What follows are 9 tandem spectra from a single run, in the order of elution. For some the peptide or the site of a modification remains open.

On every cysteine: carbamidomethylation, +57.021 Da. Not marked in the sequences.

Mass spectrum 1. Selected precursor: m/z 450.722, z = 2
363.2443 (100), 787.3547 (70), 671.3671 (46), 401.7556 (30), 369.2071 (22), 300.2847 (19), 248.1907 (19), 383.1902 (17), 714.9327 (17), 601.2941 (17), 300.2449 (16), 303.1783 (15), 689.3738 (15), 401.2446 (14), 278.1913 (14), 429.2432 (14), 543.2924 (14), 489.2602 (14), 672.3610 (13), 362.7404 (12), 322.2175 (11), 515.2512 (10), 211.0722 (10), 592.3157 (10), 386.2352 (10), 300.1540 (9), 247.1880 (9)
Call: IGEVSS[Phospho]PK[Label:2H(4)] (0.35)
Precursor neutral mass: 899.429 Da
Fragment annotation: y7 (787.3547), y2 (248.1907), y5 (601.2941), y7-H3PO4 (689.3738), b3 (300.1540)

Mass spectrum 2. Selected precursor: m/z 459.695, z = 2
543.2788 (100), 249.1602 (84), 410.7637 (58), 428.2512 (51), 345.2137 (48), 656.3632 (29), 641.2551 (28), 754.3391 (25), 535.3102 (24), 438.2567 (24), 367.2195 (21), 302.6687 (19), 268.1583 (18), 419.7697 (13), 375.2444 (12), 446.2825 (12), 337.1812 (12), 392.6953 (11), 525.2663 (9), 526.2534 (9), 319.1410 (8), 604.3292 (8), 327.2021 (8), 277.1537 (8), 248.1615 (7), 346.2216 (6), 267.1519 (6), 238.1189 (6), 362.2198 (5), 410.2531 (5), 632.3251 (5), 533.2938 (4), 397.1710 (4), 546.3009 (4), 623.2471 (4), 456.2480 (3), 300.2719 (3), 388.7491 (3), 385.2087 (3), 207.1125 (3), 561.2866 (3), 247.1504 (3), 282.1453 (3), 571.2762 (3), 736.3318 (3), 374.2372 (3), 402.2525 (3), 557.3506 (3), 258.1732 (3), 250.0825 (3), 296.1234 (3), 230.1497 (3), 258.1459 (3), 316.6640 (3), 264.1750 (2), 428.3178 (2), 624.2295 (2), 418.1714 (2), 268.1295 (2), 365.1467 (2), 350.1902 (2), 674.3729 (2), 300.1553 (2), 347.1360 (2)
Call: ESS[Phospho]PAWR[Label:13C(6)] (0.95)
Modifications: phosphorylation on S3 and a heavy SILAC label on R7 | Source protein: Protein Jade-3 (JADE3, Q92613) | Organism: Homo sapiens | Precursor neutral mass: 917.375 Da | Order taken from the database: E1-S3, W6-R7
Fragment annotation: y4 (535.3102), y3 (438.2567), y2 (367.2195), y5-H3PO4++ (302.6687), y4++ (268.1583), y5-H3PO4 (604.3292), y2-NH3 (350.1902)

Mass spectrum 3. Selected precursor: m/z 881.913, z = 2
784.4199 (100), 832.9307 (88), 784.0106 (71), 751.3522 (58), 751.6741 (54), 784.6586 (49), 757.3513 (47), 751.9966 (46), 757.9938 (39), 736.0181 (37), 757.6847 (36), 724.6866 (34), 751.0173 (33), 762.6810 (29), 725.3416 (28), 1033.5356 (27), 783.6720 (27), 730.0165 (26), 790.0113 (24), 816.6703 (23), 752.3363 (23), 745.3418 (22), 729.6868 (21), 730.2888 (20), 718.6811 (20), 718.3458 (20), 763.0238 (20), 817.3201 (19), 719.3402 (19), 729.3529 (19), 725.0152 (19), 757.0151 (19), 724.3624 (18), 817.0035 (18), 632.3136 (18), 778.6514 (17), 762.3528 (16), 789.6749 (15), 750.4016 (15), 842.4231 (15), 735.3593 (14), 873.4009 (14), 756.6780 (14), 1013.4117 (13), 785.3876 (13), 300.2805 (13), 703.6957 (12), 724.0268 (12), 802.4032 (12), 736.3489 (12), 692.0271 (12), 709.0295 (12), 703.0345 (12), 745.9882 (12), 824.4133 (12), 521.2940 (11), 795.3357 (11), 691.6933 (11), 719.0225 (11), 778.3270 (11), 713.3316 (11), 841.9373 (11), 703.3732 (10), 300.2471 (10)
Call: AR[Label:13C(6)]S[Phospho]AEEPWTQNQQK[Label:2H(4)] (0.25)
Precursor neutral mass: 1761.811 Da
Fragment annotation: precursor-H3PO4++ (832.9307), y8 (1033.5356), b6 (730.2888), b7-H3PO4 (729.3529), b6-H3PO4 (632.3136), y6 (750.4016), precursor-NH3++ (873.4009), b8 (1013.4117), y4 (521.2940)

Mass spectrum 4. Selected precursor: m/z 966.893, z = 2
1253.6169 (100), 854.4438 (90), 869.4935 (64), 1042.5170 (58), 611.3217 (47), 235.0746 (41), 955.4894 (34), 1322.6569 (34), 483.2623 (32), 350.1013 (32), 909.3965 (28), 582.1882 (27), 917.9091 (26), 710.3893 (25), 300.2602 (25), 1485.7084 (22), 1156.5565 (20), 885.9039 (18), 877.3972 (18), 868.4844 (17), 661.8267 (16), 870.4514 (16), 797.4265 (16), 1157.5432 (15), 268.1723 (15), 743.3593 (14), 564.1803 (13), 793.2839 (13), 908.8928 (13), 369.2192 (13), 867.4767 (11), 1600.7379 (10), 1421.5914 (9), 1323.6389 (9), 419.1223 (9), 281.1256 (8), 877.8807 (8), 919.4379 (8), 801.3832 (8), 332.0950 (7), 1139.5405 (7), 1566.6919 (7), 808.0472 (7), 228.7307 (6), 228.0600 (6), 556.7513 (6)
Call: M[Oxidation]SDYS[Phospho]PNSTGSVQNTSR[Label:13C(6)] (0.99)
Modifications: oxidation on M1, phosphorylation on S5 and a heavy SILAC label on R17 | Source protein: 3'-5' RNA nuclease TATDN2 (TATDN2, Q93075) | Organism: Homo sapiens | Precursor neutral mass: 1931.771 Da | Order taken from the database: M1-S2, Y4-S5, S16-R17
Fragment annotation: y12 (1253.6169), y8 (854.4438), y10 (1042.5170), y5 (611.3217), b2 (235.0746), y9 (955.4894), y4 (483.2623), b3 (350.1013), b5-H3PO4 (582.1882), precursor-H3PO4++ (917.9091), y6 (710.3893), y14-H3PO4 (1485.7084), y11 (1156.5565), y13-H3PO4++ (661.8267), y7 (797.4265), y2 (268.1723), y14-H3PO4++ (743.3593), b7-H3PO4 (793.2839), y3 (369.2192), y15-H3PO4 (1600.7379), b3-H2O (332.0950), y11-NH3 (1139.5405)

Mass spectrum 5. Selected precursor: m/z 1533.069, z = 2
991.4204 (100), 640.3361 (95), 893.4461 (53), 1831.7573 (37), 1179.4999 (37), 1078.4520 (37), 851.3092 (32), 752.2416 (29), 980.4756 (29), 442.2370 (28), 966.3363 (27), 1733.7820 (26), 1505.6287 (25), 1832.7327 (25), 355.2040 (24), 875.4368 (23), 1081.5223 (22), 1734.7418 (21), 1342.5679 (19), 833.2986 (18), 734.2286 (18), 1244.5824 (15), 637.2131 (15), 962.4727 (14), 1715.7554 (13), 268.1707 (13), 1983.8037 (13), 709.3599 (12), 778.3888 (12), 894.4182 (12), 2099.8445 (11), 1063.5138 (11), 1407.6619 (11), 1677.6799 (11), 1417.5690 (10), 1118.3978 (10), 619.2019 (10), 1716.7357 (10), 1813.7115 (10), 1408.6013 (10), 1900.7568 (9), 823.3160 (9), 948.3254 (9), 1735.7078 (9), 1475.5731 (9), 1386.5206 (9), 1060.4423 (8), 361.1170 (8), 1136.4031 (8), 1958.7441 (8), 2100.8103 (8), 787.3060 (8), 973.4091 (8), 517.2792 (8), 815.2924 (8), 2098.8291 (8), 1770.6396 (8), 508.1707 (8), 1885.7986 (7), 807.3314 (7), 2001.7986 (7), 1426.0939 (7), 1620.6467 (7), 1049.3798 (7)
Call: SGSM[Oxidation]EEDVDTS[Phospho]PGGDYYTSPSS[Phospho]PTSSSR[Label:13C(6)] (0.95)
Modifications: oxidation on M4, phosphorylation on S11, phosphorylation on S22 and a heavy SILAC label on R28 | Source protein: Nuclear factor 1 C-type (NFIC, P08651) | Organism: Homo sapiens | Precursor neutral mass: 3064.123 Da | Order taken from the database: S1-E5, T10-S11, P12-G13, P20-S21, P23-T24, S27-R28
Fragment annotation: y9 (991.4204), y6 (640.3361), y9-H3PO4 (893.4461), y17 (1831.7573), y11 (1179.4999), y10 (1078.4520), b8 (851.3092), b7 (752.2416), y10-H3PO4 (980.4756), y4 (442.2370), b9 (966.3363), y17-H3PO4 (1733.7820), y13 (1505.6287), y3 (355.2040), y11-H3PO4 (1081.5223), y12 (1342.5679), b8-H2O (833.2986), b7-H2O (734.2286), y12-H3PO4 (1244.5824), b6 (637.2131), y2 (268.1707), y7-H3PO4 (709.3599), y13-H3PO4 (1407.6619), y15 (1677.6799), b6-H2O (619.2019), y18-H3PO4 (1900.7568), a8 (823.3160), b9-H2O (948.3254), y10-H2O (1060.4423), b4-H2O (361.1170), b11-H3PO4 (1136.4031), b8-CH4SO (787.3060), y9-H2O (973.4091), b5 (508.1707), y7 (807.3314), y14 (1620.6467), b10-H2O (1049.3798)

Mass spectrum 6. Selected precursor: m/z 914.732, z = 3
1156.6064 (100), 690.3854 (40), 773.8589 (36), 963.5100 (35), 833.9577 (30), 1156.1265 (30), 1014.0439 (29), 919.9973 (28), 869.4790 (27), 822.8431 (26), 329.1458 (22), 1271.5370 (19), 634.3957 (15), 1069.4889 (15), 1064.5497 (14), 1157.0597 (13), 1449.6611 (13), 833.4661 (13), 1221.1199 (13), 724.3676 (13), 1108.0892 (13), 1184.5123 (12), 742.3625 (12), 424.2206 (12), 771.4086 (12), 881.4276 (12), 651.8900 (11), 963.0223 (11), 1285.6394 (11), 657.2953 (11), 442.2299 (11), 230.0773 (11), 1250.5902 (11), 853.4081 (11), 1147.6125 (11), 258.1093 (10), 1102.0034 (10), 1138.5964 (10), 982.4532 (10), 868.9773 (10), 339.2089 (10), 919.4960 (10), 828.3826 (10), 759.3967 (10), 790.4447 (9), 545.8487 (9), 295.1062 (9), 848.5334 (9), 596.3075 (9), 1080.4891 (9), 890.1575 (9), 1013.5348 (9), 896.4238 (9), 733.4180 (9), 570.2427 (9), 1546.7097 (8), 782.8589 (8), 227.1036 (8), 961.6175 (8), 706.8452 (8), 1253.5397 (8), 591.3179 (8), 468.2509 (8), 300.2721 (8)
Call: QEAIPDLEDSPPVS[Phospho]DSEEQQESAR[Label:13C(6)] (0.85); alternatively QEAIPDLEDS[Phospho]PPVSDSEEQQESAR[Label:13C(6)] (0.15)
The peaks do not settle the modification site.
Modifications: phosphorylation on S14 and a heavy SILAC label on R24 | Source protein: Death-inducer obliterator 1 (DIDO1, Q9BTC0) | Organism: Homo sapiens | Precursor neutral mass: 2741.174 Da | Order taken from the database: Q1-E2, P5-S10, P11-S14, S22-R24
Fragment annotation under the best match: y14-H3PO4++ (773.8589), y14++ (822.8431), b3 (329.1458), y9 (1069.4889), y13-H3PO4 (1449.6611), y6 (724.3676), y10 (1184.5123), b4-H2O (424.2206), b4 (442.2299), y7 (853.4081), b2 (258.1093), y20-H3PO4++ (1102.0034), y8 (982.4532), y3 (339.2089), y5 (596.3075), b10-H2O (1080.4891), int. PDLED (570.2427), y14-H3PO4 (1546.7097), y11-H3PO4 (1253.5397), y4 (468.2509)

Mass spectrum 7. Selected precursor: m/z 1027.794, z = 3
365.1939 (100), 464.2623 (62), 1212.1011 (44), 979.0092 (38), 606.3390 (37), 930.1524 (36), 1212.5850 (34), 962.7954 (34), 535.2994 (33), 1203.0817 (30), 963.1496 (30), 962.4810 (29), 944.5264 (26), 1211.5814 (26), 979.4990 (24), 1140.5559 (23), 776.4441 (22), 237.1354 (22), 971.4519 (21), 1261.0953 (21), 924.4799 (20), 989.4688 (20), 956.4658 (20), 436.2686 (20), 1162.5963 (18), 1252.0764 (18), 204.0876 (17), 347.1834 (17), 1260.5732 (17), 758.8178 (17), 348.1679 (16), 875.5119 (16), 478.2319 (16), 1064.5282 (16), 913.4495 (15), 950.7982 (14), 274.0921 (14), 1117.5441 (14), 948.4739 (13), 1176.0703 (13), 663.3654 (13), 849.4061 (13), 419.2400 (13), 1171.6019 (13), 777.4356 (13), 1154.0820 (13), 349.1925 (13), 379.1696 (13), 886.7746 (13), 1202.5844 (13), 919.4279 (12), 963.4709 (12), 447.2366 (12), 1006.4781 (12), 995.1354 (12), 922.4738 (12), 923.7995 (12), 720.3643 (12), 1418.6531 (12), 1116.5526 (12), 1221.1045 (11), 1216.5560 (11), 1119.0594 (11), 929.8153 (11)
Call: LNHVAAGLVS[Phospho]PSLKS[Phospho]DTS[Phospho]SKEIEEAMK (0.50); alternatively LNHVAAGLVS[Phospho]PSLKS[Phospho]DT[Phospho]SSKEIEEAMK (0.15); alternatively LNHVAAGLVS[Phospho]PSLKSDT[Phospho]S[Phospho]SKEIEEAMK (0.10); alternatively LNHVAAGLVS[Phospho]PSLKS[Phospho]DTSS[Phospho]KEIEEAMK (0.05)
The peaks do not settle the modification site.
Source protein: Serine/arginine-rich splicing factor 11 (SRSF11, Q05519) | Organism: Homo sapiens | Precursor neutral mass: 3080.360 Da
Fragment annotation under the best match: b3 (365.1939), b4 (464.2623), b6 (606.3390), b5 (535.2994), b10-H3PO4 (944.5264), b8 (776.4441), y17-H3PO4++ (971.4519), a4 (436.2686), b3-H2O (347.1834), y23-H3PO4++ (1260.5732), y13-H3PO4++ (758.8178), b3-NH3 (348.1679), b9 (875.5119), y4 (478.2319), y9 (1064.5282), b7 (663.3654), y7 (849.4061), y3 (349.1925), b4-NH3 (447.2366), precursor-H3PO4+++ (995.1354), y6 (720.3643)

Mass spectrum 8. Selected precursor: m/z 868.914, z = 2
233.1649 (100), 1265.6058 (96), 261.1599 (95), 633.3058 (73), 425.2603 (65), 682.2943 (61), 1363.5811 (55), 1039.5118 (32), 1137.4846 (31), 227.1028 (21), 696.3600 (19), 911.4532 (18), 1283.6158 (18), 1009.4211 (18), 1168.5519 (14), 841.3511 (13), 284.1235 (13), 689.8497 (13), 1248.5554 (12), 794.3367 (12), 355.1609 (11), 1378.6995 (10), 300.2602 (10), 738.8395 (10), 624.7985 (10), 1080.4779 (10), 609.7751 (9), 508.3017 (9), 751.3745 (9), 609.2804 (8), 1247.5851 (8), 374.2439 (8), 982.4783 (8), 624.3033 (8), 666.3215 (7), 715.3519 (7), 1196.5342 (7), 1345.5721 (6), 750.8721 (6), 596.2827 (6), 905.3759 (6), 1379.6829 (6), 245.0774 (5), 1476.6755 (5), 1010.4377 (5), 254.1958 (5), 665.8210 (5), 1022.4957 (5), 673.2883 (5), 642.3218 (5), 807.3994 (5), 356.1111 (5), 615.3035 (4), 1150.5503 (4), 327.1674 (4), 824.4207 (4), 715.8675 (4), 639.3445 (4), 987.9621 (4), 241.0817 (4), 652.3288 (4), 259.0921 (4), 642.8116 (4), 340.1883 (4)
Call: FILPEGASQGMT[Phospho]PFR[Label:13C(6)] (0.99)
Modifications: phosphorylation on T12 and a heavy SILAC label on R15 | Source protein: Microtubule-actin cross-linking factor 1, isoforms 6/7 (MACF1, O94854) | Organism: Homo sapiens | Precursor neutral mass: 1735.813 Da | Order taken from the database: F1-I2, P4-E5, G6-A7, S8-Q9, G10-T12, P13-R15
Fragment annotation: a2 (233.1649), y12-H3PO4 (1265.6058), b2 (261.1599), y12-H3PO4++ (633.3058), y3 (425.2603), y12++ (682.2943), y12 (1363.5811), y10-H3PO4 (1039.5118), y10 (1137.4846), int. PE (227.1028), y6-H3PO4 (696.3600), y8-H3PO4 (911.4532), y8 (1009.4211), y11-H3PO4 (1168.5519), int. PEG (284.1235), y13-H3PO4++ (689.8497), y6 (794.3367), int. PEGA (355.1609), y13-H3PO4 (1378.6995), y13++ (738.8395), y4-H3PO4 (508.3017), b3 (374.2439), y9-H3PO4 (982.4783), y12-H2O (1345.5721), y7-NH3 (905.3759), y13 (1476.6755), y12-H2O++ (673.2883), y7-H3PO4 (824.4207), b6-H2O (639.3445), int. LPE (340.1883)

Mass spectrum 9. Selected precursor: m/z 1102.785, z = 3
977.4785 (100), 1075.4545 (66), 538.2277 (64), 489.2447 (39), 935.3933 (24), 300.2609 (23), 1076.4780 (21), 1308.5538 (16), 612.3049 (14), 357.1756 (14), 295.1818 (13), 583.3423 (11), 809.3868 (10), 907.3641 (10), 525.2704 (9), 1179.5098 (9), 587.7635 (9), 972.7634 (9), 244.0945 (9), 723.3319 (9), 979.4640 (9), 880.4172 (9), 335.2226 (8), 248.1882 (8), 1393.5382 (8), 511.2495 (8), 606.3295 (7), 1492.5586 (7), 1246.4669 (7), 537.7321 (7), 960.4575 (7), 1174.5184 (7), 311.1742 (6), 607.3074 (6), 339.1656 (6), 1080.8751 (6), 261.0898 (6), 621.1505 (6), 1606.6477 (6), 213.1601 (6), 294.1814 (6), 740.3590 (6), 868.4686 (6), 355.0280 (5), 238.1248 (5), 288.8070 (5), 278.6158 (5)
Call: ENLAT[Phospho]LFGDMEDLTDEEEVPAS[Phospho]QSTENR[Label:13C(6)] (0.70); alternatively ENLATLFGDMEDLT[Phospho]DEEEVPAS[Phospho]QSTENR[Label:13C(6)] (0.15)
The peaks do not settle the modification site.
Source protein: Protein MCM10 homolog (MCM10, Q7L590) | Organism: Homo sapiens | Precursor neutral mass: 3305.333 Da
Fragment annotation under the best match: y9-H3PO4 (977.4785), y9 (1075.4545), y9++ (538.2277), y9-H3PO4++ (489.2447), y5 (612.3049), b3 (357.1756), y2 (295.1818), y7-H3PO4 (809.3868), y7 (907.3641), y4 (525.2704), y10++ (587.7635), b2 (244.0945), y6-NH3 (723.3319), y8-H3PO4 (880.4172), b5-H3PO4 (511.2495), y10 (1174.5184), b3-H2O (339.1656), int. ME (261.0898), y6 (740.3590)

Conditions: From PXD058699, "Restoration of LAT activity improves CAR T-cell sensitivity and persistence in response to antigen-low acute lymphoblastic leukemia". Derived from Homo sapiens. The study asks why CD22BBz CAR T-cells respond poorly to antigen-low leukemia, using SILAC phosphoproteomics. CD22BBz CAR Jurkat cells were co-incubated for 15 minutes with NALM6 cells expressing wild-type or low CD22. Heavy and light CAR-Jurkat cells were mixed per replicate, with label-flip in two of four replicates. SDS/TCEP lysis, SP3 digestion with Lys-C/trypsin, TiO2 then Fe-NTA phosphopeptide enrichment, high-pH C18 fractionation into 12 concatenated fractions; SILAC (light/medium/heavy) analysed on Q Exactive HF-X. Sample details: strain: Jurkat (CD22BBz CAR clone) co-incubated with NALM6; material: cells; time: 15 min co-incubation; extract: phosphopeptides (TiO2 and Fe-NTA enrichment); fraction: high pH fraction 5. The peptides result from digestion with trypsin. Acquired on Q Exactive HF-X with HCD.